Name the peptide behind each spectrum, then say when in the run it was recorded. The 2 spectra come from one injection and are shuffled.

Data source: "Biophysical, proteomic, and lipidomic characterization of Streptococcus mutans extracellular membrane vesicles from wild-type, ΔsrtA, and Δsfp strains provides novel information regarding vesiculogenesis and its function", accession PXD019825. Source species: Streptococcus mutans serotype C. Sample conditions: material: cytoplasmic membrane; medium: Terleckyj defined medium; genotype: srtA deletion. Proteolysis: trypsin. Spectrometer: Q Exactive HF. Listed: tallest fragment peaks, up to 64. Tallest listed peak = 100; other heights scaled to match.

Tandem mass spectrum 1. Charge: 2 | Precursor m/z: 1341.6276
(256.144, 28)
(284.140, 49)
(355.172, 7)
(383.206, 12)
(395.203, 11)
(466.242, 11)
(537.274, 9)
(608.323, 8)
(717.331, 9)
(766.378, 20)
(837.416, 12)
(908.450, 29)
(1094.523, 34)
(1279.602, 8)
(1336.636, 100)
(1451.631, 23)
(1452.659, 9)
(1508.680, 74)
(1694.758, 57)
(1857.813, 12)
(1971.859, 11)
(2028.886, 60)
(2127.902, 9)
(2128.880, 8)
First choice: SLAPWVGNYWGN[Deamidated]GGQWAASAAAAGYR
Probability correct: 98%
Peak assignments:
y3 395.203
y4 466.242
y5 537.274
y8 766.378
y9 837.416
y10 908.450
y11 1094.523
y13 1279.602
y14 1336.636
y16 1508.680
y17 1694.758
y18 1857.813
y19 1971.859
y20 2028.886
y15-H2O(2+) 717.331
int(PW-CO) 256.144
int(PW) 284.140
int(APW) 355.172
int(PWV) 383.206
Recorded at 120.9 min

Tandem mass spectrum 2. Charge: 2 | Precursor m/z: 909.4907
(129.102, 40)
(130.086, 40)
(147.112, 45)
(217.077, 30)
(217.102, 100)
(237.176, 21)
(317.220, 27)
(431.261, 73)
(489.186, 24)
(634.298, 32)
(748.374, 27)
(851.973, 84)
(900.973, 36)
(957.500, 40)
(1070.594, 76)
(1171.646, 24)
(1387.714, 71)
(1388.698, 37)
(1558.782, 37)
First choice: N[Deamidated]QAYRPLLLTTDNGIK
Probability correct: 95%
Peak assignments:
y1 147.112
y3 317.220
y4 431.261
y7 748.374
y15(2+) 851.973
b5 634.298
b8 957.500
b9 1070.594
b10 1171.646
b12 1387.714
b14 1558.782
y1-H2O 129.102
y1-NH3 130.086
p-NH3(2+) 900.973
Recorded at 71.0 min